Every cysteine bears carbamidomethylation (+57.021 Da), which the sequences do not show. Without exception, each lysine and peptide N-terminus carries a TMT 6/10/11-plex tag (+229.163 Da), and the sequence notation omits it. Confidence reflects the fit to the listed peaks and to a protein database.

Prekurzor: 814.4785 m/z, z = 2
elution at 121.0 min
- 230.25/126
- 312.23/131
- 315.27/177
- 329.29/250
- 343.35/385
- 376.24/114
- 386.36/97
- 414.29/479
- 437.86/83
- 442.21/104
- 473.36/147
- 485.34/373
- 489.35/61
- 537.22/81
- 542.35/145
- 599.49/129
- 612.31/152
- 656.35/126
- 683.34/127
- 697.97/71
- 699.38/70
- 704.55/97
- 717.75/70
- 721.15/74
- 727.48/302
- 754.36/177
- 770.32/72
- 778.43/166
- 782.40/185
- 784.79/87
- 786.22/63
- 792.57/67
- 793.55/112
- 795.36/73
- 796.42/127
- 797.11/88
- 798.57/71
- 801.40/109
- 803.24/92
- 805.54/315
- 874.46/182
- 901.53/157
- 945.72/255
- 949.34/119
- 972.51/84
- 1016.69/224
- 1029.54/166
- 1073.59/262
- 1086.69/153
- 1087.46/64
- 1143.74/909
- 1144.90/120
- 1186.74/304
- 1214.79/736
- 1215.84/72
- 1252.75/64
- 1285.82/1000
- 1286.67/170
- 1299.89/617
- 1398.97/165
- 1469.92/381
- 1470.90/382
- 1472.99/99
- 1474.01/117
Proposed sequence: LAAGGGAFAAGLLPGR, firm
Mods: only the fixed ones
Molecular formula: C71[13C]4H123N20[15N]O19
Calculated mass: 1626.9409 Da
Share of listed intensity explained: 71%
Bonds covered: 13 of 15
Source protein: Serine/threonine-protein kinase sepA (PAPYR_5555, A0ABQ8UH66)
Precursor neutral mass: 1626.942 Da
Residues whose order the peaks leave open: P14-R16
What each peak is:
y3 329.29
y4 442.21
y6 612.31
y7 683.34
y8 754.36
y9 901.53
y10 972.51
y11 1029.54
y12 1086.69
y13 1143.74
y14 1214.79
y15 1285.82
b1 343.35
b2 414.29
b3 485.34
b4 542.35
b5 599.49
b6 656.35
b7 727.48
b8 874.46
b9 945.72
b10 1016.69
b11 1073.59
b12 1186.74
b13 1299.89
y3-NH3 312.23
a1 315.27
a2 386.36
a7 699.38
parent-H2O++ 805.54
y13 M+1 1144.90
y14 M+1 1215.84
y15 M+1 1286.67

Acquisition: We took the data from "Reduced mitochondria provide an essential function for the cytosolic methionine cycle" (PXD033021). The sample comes from Paratrimastix pyriformis. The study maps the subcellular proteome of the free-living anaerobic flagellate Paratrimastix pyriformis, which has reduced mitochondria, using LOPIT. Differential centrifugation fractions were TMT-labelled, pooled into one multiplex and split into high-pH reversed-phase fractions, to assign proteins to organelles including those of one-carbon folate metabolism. Sample conditions: material: cells; tmt channels: differential centrifugation subcellular fractions (LOPIT). Protease for the digest: trypsin. Instrument = Orbitrap Fusion; fragmentation = CID. Low-resolution MS/MS; allow 0.5 m/z on fragment masses.